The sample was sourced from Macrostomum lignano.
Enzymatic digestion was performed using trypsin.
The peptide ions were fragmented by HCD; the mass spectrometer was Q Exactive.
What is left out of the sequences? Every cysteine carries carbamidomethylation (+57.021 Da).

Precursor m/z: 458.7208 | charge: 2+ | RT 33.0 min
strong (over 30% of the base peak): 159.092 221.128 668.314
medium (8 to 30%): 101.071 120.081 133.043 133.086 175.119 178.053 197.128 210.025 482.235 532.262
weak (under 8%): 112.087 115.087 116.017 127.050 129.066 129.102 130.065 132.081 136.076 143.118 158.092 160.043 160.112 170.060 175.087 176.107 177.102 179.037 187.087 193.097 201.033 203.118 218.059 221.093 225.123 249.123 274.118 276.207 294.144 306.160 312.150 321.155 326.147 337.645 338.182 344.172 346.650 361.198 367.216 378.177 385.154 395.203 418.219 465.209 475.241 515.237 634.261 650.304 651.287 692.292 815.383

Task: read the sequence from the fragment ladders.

The precursor, m/z 458.7208 with charge state 2+, has neutral mass 915.427 Da.

y ions: C-terminus first, starting mass water plus a proton (19.018):
y1 175.119: +156.101 = R
y2 338.182: +163.063 = Y
y3 395.203: +57.021 = G
y4 482.235: +87.032 = S
y5 668.314: +186.079 = W
y6 815.383: +147.069 = F
Subtracting the last y ion from MH+: 101.05 = T

The matched peptide reads TFWSGYR and has a calculated mass of 915.424 Da.

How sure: firm
Marked peaks: 112.087 [imm. R-17]; 120.081 [imm. F]; 136.076 [imm. Y]; 158.092 [y1-17]; 159.092 [imm. W]; 175.119 [y1]; 193.097 [internal-GY-28]; 221.093 [internal-GY]; 221.128 [a2]; 249.123 [b2]; 274.118 [internal-WS]; 321.155 [y2-17]; 326.147 [y5-17^2]; 338.182 [y2]; 378.177 [y3-17]; 395.203 [y3]; 465.209 [y4-17]; 482.235 [y4]; 650.304 [y5-18]; 651.287 [y5-17]; 668.314 [y5]; 815.383 [y6]